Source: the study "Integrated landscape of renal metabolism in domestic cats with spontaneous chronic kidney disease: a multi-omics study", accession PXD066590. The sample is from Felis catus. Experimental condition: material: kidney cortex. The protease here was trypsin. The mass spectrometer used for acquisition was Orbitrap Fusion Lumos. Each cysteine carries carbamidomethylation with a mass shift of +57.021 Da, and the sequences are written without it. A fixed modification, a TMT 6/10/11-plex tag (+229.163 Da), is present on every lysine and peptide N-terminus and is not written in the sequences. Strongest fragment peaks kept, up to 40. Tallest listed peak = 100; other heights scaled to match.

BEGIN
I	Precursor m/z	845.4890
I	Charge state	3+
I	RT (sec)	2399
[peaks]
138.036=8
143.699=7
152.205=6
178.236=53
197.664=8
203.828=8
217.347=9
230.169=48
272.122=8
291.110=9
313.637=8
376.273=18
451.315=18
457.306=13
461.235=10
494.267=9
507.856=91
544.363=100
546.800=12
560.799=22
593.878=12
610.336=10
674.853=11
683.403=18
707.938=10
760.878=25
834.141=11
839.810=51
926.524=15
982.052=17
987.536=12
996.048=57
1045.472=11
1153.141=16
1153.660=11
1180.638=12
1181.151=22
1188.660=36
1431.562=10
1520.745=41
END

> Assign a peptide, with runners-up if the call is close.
{"ARPEPNPEVEGDLKPAK": "99%"}

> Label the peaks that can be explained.
y1 +K = 376.27, y3 +PA = 544.36, y4^2+ +K = 451.32, y5^2+ +L = 507.86, y7^2+ +GD = 593.88, y9^2+ +VE = 707.94, y13^2+ = 926.52, b2 +AR = 457.31, b4 +PE = 683.40, b8^2+ = 560.80, b9^2+ +V = 610.34, b10^2+ +E = 674.85, b12 +GD = 1520.75, b12^2+ = 760.88, b14^2+ +LK = 996.05, y14-H2O^2+ = 982.05, b14-NH3^2+ = 987.54, prec-NH3^3+ = 839.81, intact tag = 230.17

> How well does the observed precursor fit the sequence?
Theoretical m/z 845.4897; mass error -0.8 ppm.

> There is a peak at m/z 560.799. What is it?
m/z 560.799 is assigned as b8^2+, that is, the first 8 residues (ARPEPNPE), charge 2+.